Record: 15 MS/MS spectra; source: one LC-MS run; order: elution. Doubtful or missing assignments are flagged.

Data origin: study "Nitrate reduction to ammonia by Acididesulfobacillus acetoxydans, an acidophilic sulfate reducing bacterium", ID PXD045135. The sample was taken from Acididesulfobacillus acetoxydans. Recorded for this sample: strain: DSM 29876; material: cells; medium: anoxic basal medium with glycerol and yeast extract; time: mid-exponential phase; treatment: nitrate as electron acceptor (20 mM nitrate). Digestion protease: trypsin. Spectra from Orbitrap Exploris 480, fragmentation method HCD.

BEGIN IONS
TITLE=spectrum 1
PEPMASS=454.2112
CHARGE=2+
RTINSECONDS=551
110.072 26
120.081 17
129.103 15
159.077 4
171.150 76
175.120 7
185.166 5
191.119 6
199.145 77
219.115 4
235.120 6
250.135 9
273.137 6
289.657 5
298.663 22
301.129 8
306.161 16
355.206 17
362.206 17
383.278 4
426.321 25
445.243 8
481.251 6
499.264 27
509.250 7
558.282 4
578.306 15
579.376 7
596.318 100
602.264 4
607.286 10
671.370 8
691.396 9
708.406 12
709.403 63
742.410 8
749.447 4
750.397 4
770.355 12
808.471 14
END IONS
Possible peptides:
- HYSVDMR - 90%
Modifications: none
Theoretical neutral mass: 906.4018 Da
Assignments: 175.120: y1 | 306.161: y2 | 607.286: y5 | 770.355: y6 | 301.129: b2 | 602.264: b5 | 273.137: a2 | 110.072: Imm-H

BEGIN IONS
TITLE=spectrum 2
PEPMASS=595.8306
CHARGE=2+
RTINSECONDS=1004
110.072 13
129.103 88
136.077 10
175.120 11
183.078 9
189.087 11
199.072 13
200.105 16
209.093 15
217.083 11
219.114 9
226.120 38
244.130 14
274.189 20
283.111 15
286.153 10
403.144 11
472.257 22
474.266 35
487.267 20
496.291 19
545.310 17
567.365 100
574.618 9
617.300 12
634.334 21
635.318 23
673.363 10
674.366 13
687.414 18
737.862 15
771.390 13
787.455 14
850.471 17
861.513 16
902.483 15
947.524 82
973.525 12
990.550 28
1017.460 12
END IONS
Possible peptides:
- DKPYLQDLAK - 90%
Modifications: none
Theoretical neutral mass: 1189.6343 Da
Assignments: 687.414: y6 | 850.471: y7 | 947.524: y8 | 474.266: y8(2+) | 244.130: b2 | 129.103: y1-H2O | 226.120: b2-H2O | 617.300: internal-PYLQD | 136.077: Imm-Y
Likely co-fragmented peptide: M[Oxidation]YTEKVMDHFTNPR/3 at m/z 595.61, with 175.120: y1 | 487.267: y4 | 634.334: y5 | 771.390: y6 | 1017.460: y8

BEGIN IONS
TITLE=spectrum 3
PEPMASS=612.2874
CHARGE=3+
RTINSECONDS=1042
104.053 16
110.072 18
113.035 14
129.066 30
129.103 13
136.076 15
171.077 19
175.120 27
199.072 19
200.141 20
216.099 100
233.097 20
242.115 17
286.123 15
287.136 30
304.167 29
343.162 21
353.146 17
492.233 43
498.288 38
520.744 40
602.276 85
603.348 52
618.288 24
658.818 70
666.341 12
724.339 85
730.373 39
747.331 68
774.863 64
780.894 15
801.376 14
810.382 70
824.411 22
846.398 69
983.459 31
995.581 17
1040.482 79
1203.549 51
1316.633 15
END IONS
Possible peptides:
- TNATMLYGHVENAEER - 99%
Modifications: none
Theoretical neutral mass: 1833.8316 Da
Assignments: 175.120: y1 | 304.167: y2 | 618.288: y5 | 747.331: y6 | 846.398: y7 | 983.459: y8 | 492.233: y8(2+) | 1040.482: y9 | 520.744: y9(2+) | 1203.549: y10 | 602.276: y10(2+) | 1316.633: y11 | 658.818: y11(2+) | 724.339: y12(2+) | 774.863: y13(2+) | 810.382: y14(2+) | 216.099: b2 | 287.136: b3 | 801.376: y14-H2O(2+) | 199.072: b2-NH3 | 233.097: internal-TM | 343.162: internal-VEN | 104.053: Imm-M | 110.072: Imm-H | 136.076: Imm-Y

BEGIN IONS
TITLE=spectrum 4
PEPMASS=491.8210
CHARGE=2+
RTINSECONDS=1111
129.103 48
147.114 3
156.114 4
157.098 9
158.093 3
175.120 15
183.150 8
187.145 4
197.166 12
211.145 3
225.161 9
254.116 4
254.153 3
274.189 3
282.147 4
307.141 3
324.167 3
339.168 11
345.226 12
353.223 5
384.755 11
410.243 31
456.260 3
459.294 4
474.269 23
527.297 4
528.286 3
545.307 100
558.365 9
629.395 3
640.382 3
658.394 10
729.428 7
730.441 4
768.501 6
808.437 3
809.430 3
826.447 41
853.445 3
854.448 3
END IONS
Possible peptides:
- LTPIVVVNK - 90%
Modifications: none
Theoretical neutral mass: 981.6223 Da
Assignments: 147.114: y1 | 459.294: y4 | 558.365: y5 | 768.501: y7 | 384.755: y7(2+) | 129.103: y1-H2O | 187.145: a2

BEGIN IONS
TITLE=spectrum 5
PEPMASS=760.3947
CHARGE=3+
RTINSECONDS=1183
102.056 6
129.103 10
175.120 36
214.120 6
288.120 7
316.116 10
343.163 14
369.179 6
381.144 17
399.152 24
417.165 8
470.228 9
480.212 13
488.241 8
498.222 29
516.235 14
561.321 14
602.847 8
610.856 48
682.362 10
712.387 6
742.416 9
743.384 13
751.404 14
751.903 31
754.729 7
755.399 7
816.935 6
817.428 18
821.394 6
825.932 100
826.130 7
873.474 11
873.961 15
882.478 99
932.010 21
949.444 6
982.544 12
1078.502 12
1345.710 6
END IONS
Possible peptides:
- EGETVIMPSDVPHSLEARRR - 90%
Modifications: none
Theoretical neutral mass: 2278.1488 Da
Assignments: 175.120: y1 | 561.321: y9(2+) | 610.856: y10(2+) | 825.932: y14(2+) | 882.478: y15(2+) | 932.010: y16(2+) | 982.544: y17(2+) | 316.116: b3 | 417.165: b4 | 516.235: b5 | 751.404: y13-H2O(2+) | 751.903: y13-NH3(2+) | 816.935: y14-H2O(2+) | 817.428: y14-NH3(2+) | 873.474: y15-H2O(2+) | 873.961: y15-NH3(2+) | 399.152: b4-H2O | 498.222: b5-H2O | 102.056: a1 | 288.120: a3 | 488.241: a5 | 754.729: precursor-NH3(3+)

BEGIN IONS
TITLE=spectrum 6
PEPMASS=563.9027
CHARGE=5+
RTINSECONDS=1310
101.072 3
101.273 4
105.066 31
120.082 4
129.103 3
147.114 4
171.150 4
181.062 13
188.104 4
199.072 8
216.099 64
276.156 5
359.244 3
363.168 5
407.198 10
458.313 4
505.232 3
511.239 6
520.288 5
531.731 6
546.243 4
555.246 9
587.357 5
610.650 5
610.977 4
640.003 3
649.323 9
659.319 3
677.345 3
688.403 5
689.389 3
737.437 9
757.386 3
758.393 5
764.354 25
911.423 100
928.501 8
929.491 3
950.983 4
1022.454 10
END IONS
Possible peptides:
- AAIKNAEIDKRQDFNDAQVTEVLAR - 90%
Modifications: none
Theoretical neutral mass: 2814.4624 Da
Assignments: 359.244: y3 | 458.313: y4 | 587.357: y5 | 688.403: y6 | 610.650: b16(3+) | 950.983: b17(2+) | 101.072: Imm-Q | 120.082: Imm-F

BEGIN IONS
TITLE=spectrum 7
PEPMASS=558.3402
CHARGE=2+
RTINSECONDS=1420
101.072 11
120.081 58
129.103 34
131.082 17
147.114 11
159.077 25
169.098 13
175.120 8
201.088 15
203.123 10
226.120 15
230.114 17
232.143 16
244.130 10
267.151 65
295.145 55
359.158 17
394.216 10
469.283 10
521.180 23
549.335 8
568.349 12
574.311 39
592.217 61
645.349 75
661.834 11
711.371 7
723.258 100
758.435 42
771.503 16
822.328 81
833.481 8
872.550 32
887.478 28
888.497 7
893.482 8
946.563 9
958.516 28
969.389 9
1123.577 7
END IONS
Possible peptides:
- DKTLEVLGLK - 90%
Modifications: none
Theoretical neutral mass: 1114.6598 Da
Assignments: 147.114: y1 | 771.503: y7 | 872.550: y8 | 244.130: b2 | 129.103: y1-H2O | 226.120: b2-H2O | 549.335: precursor-H2O(2+)
Likely co-fragmented peptide: SAAEIAGWGVR/2 at m/z 558.80, with 159.077: b2 | 175.120: y1 | 230.114: b3 | 359.158: b4 | 574.311: y5 | 645.349: y6 | 758.435: y7 | 887.478: y8 | 958.516: y9

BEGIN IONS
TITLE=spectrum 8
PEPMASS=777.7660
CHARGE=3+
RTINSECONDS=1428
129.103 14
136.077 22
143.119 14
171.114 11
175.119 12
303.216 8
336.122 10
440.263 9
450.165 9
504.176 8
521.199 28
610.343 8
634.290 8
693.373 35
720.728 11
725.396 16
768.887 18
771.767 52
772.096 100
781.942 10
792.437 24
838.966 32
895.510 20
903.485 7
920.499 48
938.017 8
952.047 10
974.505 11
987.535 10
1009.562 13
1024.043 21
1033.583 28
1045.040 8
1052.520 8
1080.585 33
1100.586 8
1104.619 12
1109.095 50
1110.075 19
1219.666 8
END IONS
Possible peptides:
- QGKDLINLTIGSPDRPPAPSVR - 90%
Modifications: none
Theoretical neutral mass: 2330.2706 Da
Assignments: 175.119: y1 | 440.263: y8(2+) | 725.396: y14(2+) | 781.942: y15(2+) | 838.966: y16(2+) | 895.510: y17(2+) | 952.047: y18(2+) | 1009.562: y19(2+) | 771.767: precursor-H2O(3+) | 772.096: precursor-NH3(3+)

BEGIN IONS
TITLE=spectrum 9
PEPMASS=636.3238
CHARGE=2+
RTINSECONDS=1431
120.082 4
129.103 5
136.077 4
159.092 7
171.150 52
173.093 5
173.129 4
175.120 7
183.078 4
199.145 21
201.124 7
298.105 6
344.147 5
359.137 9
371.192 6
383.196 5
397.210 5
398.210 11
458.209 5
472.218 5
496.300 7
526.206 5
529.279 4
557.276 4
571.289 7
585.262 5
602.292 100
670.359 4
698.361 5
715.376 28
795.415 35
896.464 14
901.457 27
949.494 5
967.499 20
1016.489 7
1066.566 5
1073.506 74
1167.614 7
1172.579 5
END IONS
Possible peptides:
- VVGDWLPSNER - 99%
Modifications: none
Theoretical neutral mass: 1270.6306 Da
Assignments: 175.120: y1 | 602.292: y5 | 715.376: y6 | 901.457: y7 | 1016.489: y8 | 1073.506: y9 | 1172.579: y10 | 199.145: b2 | 371.192: b4 | 557.276: b5 | 670.359: b6 | 585.262: y5-NH3 | 171.150: a2 | 529.279: a5 | 359.137: internal-GDW | 458.209: internal-VGDW | 472.218: internal-GDWL | 159.092: Imm-W
Likely co-fragmented peptide: EADIDVVTVATPSDLHAR/3 at m/z 637.00, with 496.300: y4 | 698.361: y6 | 795.415: y7 | 896.464: y8 | 967.499: y9 | 1066.566: y10 | 1167.614: y11

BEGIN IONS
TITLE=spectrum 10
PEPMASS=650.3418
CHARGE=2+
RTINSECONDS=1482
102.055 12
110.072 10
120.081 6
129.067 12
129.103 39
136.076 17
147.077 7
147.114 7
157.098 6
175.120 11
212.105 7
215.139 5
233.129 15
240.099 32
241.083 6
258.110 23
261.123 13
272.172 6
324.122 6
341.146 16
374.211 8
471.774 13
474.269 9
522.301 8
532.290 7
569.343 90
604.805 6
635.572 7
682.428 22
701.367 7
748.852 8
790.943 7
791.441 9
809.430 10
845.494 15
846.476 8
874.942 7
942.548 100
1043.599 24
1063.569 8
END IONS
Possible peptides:
- LGAEEVTVYYR - 60%
Assignments: 175.120: y1 | 701.367: y5 | 102.055: Imm-E | 136.076: Imm-Y

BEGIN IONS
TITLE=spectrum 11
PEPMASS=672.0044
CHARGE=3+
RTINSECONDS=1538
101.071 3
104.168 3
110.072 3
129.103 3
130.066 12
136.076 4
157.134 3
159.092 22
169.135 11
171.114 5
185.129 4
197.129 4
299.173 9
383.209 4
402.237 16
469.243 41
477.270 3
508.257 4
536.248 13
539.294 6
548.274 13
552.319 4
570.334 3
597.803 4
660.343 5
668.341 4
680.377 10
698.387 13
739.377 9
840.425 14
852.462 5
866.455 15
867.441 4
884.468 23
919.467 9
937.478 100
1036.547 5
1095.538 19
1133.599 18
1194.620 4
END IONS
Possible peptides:
- IANYQMVVPTTWNHSPR - 90%
Modifications: none
Theoretical neutral mass: 2012.9891 Da
Assignments: 1095.538: y9 | 548.274: y9(2+) | 1194.620: y10 | 597.803: y10(2+) | 185.129: b2 | 299.173: b3 | 919.467: b8 | 157.134: a2 | 101.071: Imm-Q | 110.072: Imm-H | 136.076: Imm-Y | 159.092: Imm-W

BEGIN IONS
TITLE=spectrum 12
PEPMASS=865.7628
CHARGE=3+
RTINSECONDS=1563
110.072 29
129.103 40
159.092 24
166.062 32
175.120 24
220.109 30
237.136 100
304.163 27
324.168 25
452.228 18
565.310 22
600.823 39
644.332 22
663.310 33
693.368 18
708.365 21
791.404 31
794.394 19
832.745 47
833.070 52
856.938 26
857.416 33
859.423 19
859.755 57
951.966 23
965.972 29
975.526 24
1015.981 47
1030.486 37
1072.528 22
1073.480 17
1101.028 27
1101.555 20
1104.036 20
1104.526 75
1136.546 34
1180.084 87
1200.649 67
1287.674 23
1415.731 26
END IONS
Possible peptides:
- VHSAGIGAWEGDGASPQALKVMEER - 99%
Modifications: none
Theoretical neutral mass: 2594.2547 Da
Assignments: 175.120: y1 | 304.163: y2 | 663.310: y5 | 791.404: y6 | 975.526: y8 | 1200.649: y10 | 600.823: y10(2+) | 1287.674: y11 | 644.332: y11(2+) | 1415.731: y13 | 708.365: y13(2+) | 794.394: y15(2+) | 951.966: y17(2+) | 1015.981: y19(2+) | 1072.528: y20(2+) | 1101.028: y21(2+) | 1136.546: y22(2+) | 1180.084: y23(2+) | 237.136: b2 | 324.168: b3 | 452.228: b5 | 565.310: b6 | 693.368: b8 | 859.755: precursor-H2O(3+) | 110.072: Imm-H | 159.092: Imm-W

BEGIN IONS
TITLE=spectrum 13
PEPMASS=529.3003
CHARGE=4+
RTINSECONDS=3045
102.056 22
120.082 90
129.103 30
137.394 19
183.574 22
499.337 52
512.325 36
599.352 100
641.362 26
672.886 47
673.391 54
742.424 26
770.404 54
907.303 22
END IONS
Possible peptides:
- LRLEEEFGGEVEKVPVKR - 90%
Modifications: none
Theoretical neutral mass: 2113.1532 Da
Assignments: 499.337: y4 | 599.352: y11(2+) | 672.886: y12(2+) | 641.362: b5 | 770.404: b6 | 102.056: Imm-E | 120.082: Imm-F | 673.391: y12(2+) iso1

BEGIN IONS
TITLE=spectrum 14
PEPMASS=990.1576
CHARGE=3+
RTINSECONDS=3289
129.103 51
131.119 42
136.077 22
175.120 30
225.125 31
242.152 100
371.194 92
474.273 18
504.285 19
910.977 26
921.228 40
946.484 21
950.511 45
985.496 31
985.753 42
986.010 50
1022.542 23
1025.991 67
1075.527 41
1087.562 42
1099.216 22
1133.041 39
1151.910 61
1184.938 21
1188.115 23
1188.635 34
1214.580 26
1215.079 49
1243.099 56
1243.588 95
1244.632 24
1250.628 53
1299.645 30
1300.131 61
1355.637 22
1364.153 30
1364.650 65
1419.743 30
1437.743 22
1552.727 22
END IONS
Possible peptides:
- LQELGYDVAGEELDSVYHSFLELADR - 90%
Modifications: none
Theoretical neutral mass: 2967.4138 Da
Assignments: 175.120: y1 | 474.273: y4 | 950.511: y8 | 1087.562: y9 | 1250.628: y10 | 1025.991: y18(2+) | 1075.527: y19(2+) | 1133.041: y20(2+) | 1214.580: y21(2+) | 1243.099: y22(2+) | 1299.645: y23(2+) | 1364.153: y24(2+) | 242.152: b2 | 371.194: b3 | 1355.637: y24-NH3(2+) | 225.125: b2-NH3 | 136.077: Imm-Y | 1215.079: y21(2+) iso1 | 1364.650: y24(2+) iso1

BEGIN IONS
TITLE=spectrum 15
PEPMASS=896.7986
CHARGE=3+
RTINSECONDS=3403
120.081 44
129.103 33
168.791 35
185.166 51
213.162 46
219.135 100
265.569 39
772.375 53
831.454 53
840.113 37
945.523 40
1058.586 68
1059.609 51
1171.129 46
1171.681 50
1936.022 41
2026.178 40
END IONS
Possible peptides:
- VLVEKFDIGGISSVEDDLKMFM[Oxidation]TV - 50%
- VLVEKFDIGGISSVEDDLKM[Oxidation]FMTV - 40%
Assignments (top candidate): 219.135: y2 | 772.375: y6 | 213.162: b2 | 831.454: b7 | 1058.586: b10 | 1171.681: b11 | 185.166: a2 | 120.081: Imm-F